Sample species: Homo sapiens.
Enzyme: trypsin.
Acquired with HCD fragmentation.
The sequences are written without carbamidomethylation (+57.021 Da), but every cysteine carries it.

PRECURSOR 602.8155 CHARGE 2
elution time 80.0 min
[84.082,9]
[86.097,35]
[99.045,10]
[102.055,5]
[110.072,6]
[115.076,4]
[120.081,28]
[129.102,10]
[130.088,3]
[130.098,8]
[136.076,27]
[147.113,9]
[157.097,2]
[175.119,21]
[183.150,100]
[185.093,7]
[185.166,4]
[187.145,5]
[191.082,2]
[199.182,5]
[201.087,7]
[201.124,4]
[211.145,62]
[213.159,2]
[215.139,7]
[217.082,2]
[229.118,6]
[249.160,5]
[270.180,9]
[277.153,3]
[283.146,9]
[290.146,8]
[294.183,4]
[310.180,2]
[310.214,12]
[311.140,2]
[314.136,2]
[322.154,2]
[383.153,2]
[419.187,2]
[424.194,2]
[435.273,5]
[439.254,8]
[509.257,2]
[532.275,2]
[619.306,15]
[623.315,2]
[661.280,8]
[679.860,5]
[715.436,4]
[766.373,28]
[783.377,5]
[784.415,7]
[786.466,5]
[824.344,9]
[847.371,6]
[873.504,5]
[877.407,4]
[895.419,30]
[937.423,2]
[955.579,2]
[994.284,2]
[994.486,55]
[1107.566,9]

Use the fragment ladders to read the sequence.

The neutral mass is 1203.616 Da for the 2+ precursor at m/z 602.8155.

y series, reading in from the C-terminus, initial value water plus a proton (19.018):
y1 175.119: +156.101 = R
y2 290.146: +115.027 = D
y3 419.187: +129.041 = E
y4 532.275: +113.088 = L/I
y5 619.306: +87.031 = S
y6 766.373: +147.067 = F
y7 895.419: +129.046 = E
y8 994.486: +99.067 = V
y9 1107.566: +113.080 = L/I
From the last y ion to the intact peptide (MH+): 97.06 = P

The b series goes from the N-terminus, and its starting value is a proton (1.007):
b2 211.145: +210.138 = tentatively L/I + P, order unknown
b3 310.214: +99.069 = V
b4 439.254: +129.040 = E

Record: peptide PIVEFSLEDR, matched; mass 1203.614 Da, calculated. Note that the steps do not separate L from I.

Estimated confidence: firm, 99%
Marked peaks: 86.097 is imm(L/I), 102.055 is imm(E), 120.081 is imm(F), 175.119 is y(1), 183.150 is a(2), 185.166 is int(IV-CO), 201.124 is int(SL), 211.145 is b(2), 213.159 is int(IV), 229.118 is int(VE), 290.146 is y(2), 310.214 is b(3), 419.187 is y(3), 439.254 is b(4), 532.275 is y(4), 619.306 is y(5), 766.373 is y(6), 877.407 is y(7)-H2O, 895.419 is y(7), 994.486 is y(8), 1107.566 is y(9)